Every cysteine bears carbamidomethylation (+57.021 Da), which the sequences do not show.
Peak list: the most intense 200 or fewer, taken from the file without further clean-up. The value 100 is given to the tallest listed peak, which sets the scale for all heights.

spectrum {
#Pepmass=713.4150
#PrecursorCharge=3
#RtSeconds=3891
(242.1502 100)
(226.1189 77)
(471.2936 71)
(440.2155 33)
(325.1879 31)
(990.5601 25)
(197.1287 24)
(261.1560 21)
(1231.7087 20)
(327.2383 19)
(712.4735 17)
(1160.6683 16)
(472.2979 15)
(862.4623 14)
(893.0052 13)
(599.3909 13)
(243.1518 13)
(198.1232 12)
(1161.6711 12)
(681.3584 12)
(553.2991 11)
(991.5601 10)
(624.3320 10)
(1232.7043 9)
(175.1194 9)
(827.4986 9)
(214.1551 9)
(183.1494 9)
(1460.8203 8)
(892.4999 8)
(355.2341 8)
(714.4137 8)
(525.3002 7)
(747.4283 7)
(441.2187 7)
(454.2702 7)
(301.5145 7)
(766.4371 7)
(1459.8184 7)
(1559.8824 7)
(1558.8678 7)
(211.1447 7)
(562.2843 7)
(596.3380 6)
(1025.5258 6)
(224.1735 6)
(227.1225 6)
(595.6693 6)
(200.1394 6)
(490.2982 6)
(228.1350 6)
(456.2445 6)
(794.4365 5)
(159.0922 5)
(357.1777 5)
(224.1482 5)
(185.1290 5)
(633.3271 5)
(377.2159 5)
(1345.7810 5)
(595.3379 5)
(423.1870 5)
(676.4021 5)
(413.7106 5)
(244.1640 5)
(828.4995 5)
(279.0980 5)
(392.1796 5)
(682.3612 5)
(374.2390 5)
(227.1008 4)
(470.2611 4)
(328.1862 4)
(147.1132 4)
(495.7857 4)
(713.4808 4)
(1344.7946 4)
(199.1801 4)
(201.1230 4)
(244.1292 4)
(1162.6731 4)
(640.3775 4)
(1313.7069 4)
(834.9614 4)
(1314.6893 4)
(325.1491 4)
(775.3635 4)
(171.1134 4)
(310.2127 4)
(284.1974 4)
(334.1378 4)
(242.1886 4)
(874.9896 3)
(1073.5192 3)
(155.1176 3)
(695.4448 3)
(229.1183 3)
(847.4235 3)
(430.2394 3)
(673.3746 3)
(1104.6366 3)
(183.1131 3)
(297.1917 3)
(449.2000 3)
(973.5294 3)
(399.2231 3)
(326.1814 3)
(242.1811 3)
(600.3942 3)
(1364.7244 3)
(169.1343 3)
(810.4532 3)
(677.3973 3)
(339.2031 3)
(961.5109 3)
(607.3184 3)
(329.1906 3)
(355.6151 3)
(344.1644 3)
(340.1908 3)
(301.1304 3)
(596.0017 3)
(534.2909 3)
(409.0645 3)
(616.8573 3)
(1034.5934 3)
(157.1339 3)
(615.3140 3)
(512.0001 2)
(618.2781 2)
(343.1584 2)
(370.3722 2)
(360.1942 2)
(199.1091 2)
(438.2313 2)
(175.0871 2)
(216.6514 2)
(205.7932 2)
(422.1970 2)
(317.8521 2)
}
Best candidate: AGLLPQVDLAGIYDLKPLNK
How sure: 0.99
Mods: none
Chemical formula: C99H164N24O28
Calculated monoisotopic mass: 2137.2147 Da
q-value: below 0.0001
Order taken from the database: A1-L3, P5-Q6, G11-I12, D14-L15
Fragment ions: b(3) = 242.15 | y(4) = 471.29 | internal-PQVD = 440.22 | internal-PQV = 325.19 | y(8) = 990.56 | y(2) = 261.16 | y(11) = 1231.71 | a(4) = 327.24 | y(10) = 1160.67 | y(4) isotope = 472.30 | y(16) 2+ isotope = 893.01 | y(5) = 599.39 | b(3) isotope = 243.15 | y(10) isotope = 1161.67 | internal-PQVDL = 553.30 | y(8) isotope = 991.56 | internal-PQVDLA = 624.33 | y(11) isotope = 1232.70 | y(7) = 827.50 | a(3) = 214.16 | y(13) isotope = 1460.82 | y(16) 2+ = 892.50 | b(4) = 355.23 | internal-PQVD isotope = 441.22 | y(4)-NH3 = 454.27 | y(13) = 1459.82 | y(14) isotope = 1559.88 | y(14) = 1558.87 | internal-QVDL = 456.24 | b(8) = 794.44 | internal-DLAG = 357.18 | y(7) isotope = 828.50 | internal-IYD = 392.18 | y(3) = 374.24 | internal-VDL = 328.19 | y(1) = 147.11 | y(8) 2+ = 495.79 | y(12) = 1344.79 | y(2)-NH3 = 244.13 | y(10) 2nd isotope = 1162.67 | y(15)-H2O 2+ = 834.96 | internal-GLL = 284.20 | y(6)-NH3 = 695.44 | internal-GIYD = 449.20 | y(8)-NH3 = 973.53 | internal-VDLA = 399.22 | y(5) isotope = 600.39 | internal-LPQ = 339.20
Further peaks fit a co-eluting peptide: NLDEGFVPELYDASVLTTR/3 at m/z 713.69, with y(1) = 175.12 | b(2) = 228.14 | y(3) = 377.22 | y(4) = 490.30 | y(6) = 676.40 | b(7) = 775.36 | y(8) = 862.46 | y(9) = 1025.53

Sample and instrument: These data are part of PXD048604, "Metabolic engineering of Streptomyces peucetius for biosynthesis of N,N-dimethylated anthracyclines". This one is from Streptomyces peucetius subsp. caesius. The sample was digested using trypsin. Instrument used: Q Exactive HF. Fragmentation used: HCD.